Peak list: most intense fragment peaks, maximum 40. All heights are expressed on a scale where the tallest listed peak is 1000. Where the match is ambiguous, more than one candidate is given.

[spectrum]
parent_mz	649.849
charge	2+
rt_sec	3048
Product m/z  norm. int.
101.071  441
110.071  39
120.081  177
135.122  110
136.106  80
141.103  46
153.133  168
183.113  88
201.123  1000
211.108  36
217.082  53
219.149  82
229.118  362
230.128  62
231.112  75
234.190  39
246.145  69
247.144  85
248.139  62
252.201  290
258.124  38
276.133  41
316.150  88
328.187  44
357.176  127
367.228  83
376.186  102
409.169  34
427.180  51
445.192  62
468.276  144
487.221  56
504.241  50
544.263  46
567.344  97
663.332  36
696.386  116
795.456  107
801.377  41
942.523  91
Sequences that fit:
1. DLQFVEVTDVK(+6) (99%)
Formula: C52[13C]6H93N13O20; Calculated monoisotopic mass: 1297.6861 Da; Explained intensity: 87%; Bond coverage: 9 of 10; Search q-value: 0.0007; Observed mass: 1297.683 Da
Peak identities:
101.071  imm Q
120.081  imm F
135.122  y1-H2O
136.106  y1-NH3
153.133  y1
201.123  a2
211.108  b2-H2O
217.082  internal-TD
219.149  internal-FV-CO
229.118  b2
234.190  y2-H2O
247.144  internal-FV
248.139  internal-QF-CO
252.201  y2
276.133  internal-QF
316.150  internal-VTD
328.187  internal-VEV
357.176  b3
367.228  y3
376.186  internal-FVE
445.192  internal-EVTD
468.276  y4
487.221  b4-NH3
504.241  b4
567.344  y5
696.386  y6
795.456  y7
942.523  y8

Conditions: Taxonomy: Homo sapiens. Sample details: material: skin, forearm (sun-exposed); extract: cellular fraction (NaCl/CHAPS). Protein digestion was performed with trypsin. Analysis was carried out on LTQ Orbitrap Velos.